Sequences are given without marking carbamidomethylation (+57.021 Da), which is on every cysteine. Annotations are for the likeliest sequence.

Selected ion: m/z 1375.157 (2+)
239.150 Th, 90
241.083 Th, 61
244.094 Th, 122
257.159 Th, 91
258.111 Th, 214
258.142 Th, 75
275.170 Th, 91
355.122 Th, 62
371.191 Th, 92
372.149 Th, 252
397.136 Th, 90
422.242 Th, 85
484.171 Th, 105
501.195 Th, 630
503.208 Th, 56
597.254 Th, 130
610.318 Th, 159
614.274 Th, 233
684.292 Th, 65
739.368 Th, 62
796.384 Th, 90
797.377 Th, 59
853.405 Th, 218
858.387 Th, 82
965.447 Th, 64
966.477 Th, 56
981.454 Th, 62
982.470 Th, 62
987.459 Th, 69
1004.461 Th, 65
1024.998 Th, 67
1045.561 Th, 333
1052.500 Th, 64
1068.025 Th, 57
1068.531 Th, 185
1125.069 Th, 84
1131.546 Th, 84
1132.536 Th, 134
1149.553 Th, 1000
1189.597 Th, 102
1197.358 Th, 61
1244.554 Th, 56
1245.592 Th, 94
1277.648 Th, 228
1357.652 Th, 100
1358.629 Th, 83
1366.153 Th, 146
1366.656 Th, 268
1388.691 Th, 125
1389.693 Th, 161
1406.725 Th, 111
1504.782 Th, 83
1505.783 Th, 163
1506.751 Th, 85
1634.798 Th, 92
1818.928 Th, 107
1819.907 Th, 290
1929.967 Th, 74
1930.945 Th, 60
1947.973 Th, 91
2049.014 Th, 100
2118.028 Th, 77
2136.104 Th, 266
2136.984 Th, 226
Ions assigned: {"b2": 244.094, "y2-H2O": 257.159, "internal EQ": 258.111, "y2-NH3": 258.142, "y2": 275.170, "b3-NH3": 355.122, "internal QEI": 371.191, "b3": 372.149, "y3": 422.242, "b4-NH3": 484.171, "b4": 501.195, "b5-NH3": 597.254, "y5": 610.318, "b5": 614.274, "b6-NH3": 684.292, "y6": 739.368, "y7": 796.384, "y8": 853.405, "y9": 981.454, "y10": 1052.500, "y20^2": 1068.025, "y20^2 13C": 1068.531, "y11-H2O": 1131.546, "y11-NH3": 1132.536, "y11": 1149.553, "b11": 1244.554, "y12": 1277.648, "parent-NH3^2": 1366.153, "parent-NH3^2 13C": 1366.656, "y13-NH3": 1388.691, "y13-NH3 13C": 1389.693, "y14": 1504.782, "y14 13C": 1505.783, "y17": 1818.928, "y18-NH3": 1929.967, "y20-NH3": 2118.028}
Peptide: NEQEISTQGQEVQKPAQGGESTFQK selected as M+1
Reliability: outside chance
Other candidates: NEQEISTQGQEVQ[Deamidated]KPAQGGESTFQK, outside chance; NEQEISTQGQ[Deamidated]EVQKPAQGGESTFQK, outside chance
Precursor neutral mass: 2748.299 Da (M+1 peak)

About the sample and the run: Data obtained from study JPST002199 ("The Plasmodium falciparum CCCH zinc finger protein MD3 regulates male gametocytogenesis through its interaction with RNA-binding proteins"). Sample details: organism: Plasmodium falciparum. The enzyme used for digestion was trypsin. Fragmentation: HCD.